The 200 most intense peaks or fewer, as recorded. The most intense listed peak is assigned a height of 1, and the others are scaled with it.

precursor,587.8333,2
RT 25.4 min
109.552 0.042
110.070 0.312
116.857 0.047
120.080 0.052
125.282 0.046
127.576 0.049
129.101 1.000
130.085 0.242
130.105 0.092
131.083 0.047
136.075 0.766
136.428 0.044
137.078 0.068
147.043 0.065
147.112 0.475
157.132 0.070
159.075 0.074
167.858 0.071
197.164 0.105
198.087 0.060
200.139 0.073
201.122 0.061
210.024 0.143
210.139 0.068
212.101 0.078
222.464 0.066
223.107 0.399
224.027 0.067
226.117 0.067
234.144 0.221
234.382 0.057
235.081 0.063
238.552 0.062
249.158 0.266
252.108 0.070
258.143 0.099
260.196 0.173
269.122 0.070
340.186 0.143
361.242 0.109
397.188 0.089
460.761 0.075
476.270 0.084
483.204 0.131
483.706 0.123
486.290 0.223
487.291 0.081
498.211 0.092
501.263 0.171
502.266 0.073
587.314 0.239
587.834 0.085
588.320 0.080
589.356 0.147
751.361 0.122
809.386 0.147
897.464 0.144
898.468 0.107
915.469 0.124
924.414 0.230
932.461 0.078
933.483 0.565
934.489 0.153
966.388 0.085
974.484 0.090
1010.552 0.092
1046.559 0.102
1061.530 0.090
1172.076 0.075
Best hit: KISAADLN[+0.9840]TLK, probability 0.95
PTMs: deamidation on N8
Monoisotopic mass: 1173.6605 Da
Mass error: -7.2 ppm
Intensity explained: 36%
Neutral mass: 1173.652 Da
Order taken from the database: S3-L7
Peak assignments: 129.101 = y(1)-H2O; 130.085 = y(1)-NH3; 130.105 = y(1)-H2O M+1; 147.112 = y(1); 260.196 = y(2); 361.242 = y(3); 476.270 = y(4); 587.834 = parent 2+; 897.464 = b(9)-H2O; 898.468 = b(9)-H2O M+1; 915.469 = b(9); 933.483 = y(9); 934.489 = y(9) M+1; 1010.552 = b(10)-H2O; 1046.559 = y(10)

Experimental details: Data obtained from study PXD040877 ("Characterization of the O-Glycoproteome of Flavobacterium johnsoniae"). The material is from Flavobacterium johnsoniae UW101. Conditions of this sample: strain: UW101; material: soluble fraction; extract: SDS-PAGE gel bands, trypsin digest. The enzyme used for digestion was trypsin. The instrument in this experiment was Orbitrap Fusion Lumos.